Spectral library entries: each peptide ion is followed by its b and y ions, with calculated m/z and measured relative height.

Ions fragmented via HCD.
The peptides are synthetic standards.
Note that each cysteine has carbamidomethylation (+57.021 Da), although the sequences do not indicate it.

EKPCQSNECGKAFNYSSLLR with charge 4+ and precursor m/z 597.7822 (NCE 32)
x:175.119 | ab:15 | assignment:y_1,
x:201.147 | ab:2 | assignment:y_3^2+,
x:244.663 | ab:2 | assignment:y_4^2+,
x:258.145 | ab:2 | assignment:b_2,
x:288.203 | ab:18 | assignment:y_2,
x:369.711 | ab:2 | assignment:y_6^2+,
x:401.287 | ab:22 | assignment:y_3,
x:487.206 | ab:1 | assignment:b_8^2+,
x:488.319 | ab:100 | assignment:y_4,
x:515.228 | ab:2 | assignment:b_4,
x:567.221 | ab:2 | assignment:b_9^2+,
x:575.351 | ab:93 | assignment:y_5,
x:599.833 | ab:2 | assignment:y_10^2+,
x:628.343 | ab:10 | assignment:y_11^2+,
x:643.287 | ab:4 | assignment:b_5,
x:695.298 | ab:4 | assignment:b_12^2+,
x:708.359 | ab:17 | assignment:y_12^2+,
x:710.995 | ab:7 | assignment:y_18^3+,
x:730.319 | ab:4 | assignment:b_6,
x:738.414 | ab:22 | assignment:y_6,
x:768.832 | ab:4 | assignment:b_13^2+,
x:772.880 | ab:7 | assignment:y_13^2+,
x:825.854 | ab:9 | assignment:b_14^2+,
x:829.901 | ab:5 | assignment:y_14^2+,
x:844.362 | ab:4 | assignment:b_7,
x:852.457 | ab:10 | assignment:y_7,
x:873.417 | ab:5 | assignment:y_15^2+,
x:907.385 | ab:3 | assignment:b_15^2+,
x:937.447 | ab:3 | assignment:y_16^2+,
x:973.404 | ab:2 | assignment:b_8,
x:999.526 | ab:11 | assignment:y_8,
x:1017.462 | ab:2 | assignment:y_17^2+,
x:1070.563 | ab:14 | assignment:y_9,
x:1190.457 | ab:2 | assignment:b_10,
x:1255.679 | ab:2 | assignment:y_11

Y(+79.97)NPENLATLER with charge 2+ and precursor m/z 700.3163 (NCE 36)
x:175.119 | ab:22 | assignment:y_1,
x:304.162 | ab:9 | assignment:y_2,
x:358.080 | ab:25 | assignment:b_2,
x:417.246 | ab:10 | assignment:y_3,
x:455.133 | ab:2 | assignment:b_3,
x:518.293 | ab:31 | assignment:y_4,
x:521.780 | ab:24 | assignment:y_9^2+,
x:584.175 | ab:1 | assignment:b_4,
x:589.330 | ab:66 | assignment:y_5,
x:702.414 | ab:30 | assignment:y_6,
x:811.302 | ab:2 | assignment:b_6,
x:816.457 | ab:79 | assignment:y_7,
x:945.500 | ab:37 | assignment:y_8,
x:1042.553 | ab:100 | assignment:y_9